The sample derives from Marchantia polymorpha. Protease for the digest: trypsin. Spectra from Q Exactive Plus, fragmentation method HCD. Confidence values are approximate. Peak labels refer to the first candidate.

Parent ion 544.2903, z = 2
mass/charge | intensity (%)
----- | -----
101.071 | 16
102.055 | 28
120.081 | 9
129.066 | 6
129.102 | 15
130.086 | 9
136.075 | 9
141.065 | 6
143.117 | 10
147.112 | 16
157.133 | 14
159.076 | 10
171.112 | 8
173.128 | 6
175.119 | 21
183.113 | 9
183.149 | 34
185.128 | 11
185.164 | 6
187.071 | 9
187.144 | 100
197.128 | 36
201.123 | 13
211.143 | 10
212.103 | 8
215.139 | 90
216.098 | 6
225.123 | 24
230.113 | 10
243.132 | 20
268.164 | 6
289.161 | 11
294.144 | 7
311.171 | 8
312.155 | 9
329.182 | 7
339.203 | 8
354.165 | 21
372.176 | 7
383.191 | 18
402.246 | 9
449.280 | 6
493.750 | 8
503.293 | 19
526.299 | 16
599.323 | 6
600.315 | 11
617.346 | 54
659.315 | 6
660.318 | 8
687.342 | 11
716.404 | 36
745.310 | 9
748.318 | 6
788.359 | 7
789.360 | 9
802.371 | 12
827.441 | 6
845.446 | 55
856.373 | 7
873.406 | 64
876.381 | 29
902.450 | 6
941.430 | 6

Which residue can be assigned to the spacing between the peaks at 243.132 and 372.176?
The spacing of 129.044 matches glutamate (E), whose residue mass is 129.043.

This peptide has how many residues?
Its length is 9 residues.

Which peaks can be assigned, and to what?
175.119 -> y1 +R, 289.161 -> y2 +N, 402.246 -> y3 +L, 503.293 -> y4 +T, 716.404 -> y6 +VN, 845.446 -> y7 +E, 243.132 -> b2 +EI, 372.176 -> b3 +E, 599.323 -> y5-H2O, 600.315 -> y5-NH3, 827.441 -> y7-H2O, 225.123 -> b2-H2O, 354.165 -> b3-H2O, 102.055 -> a1, 215.139 -> a2, 311.171 -> internal NTL-H2O, 329.182 -> internal NTL

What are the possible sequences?
EIEVNTLNR, 99%

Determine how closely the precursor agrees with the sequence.
Error in ppm: -0.8 (calculated m/z 544.2907).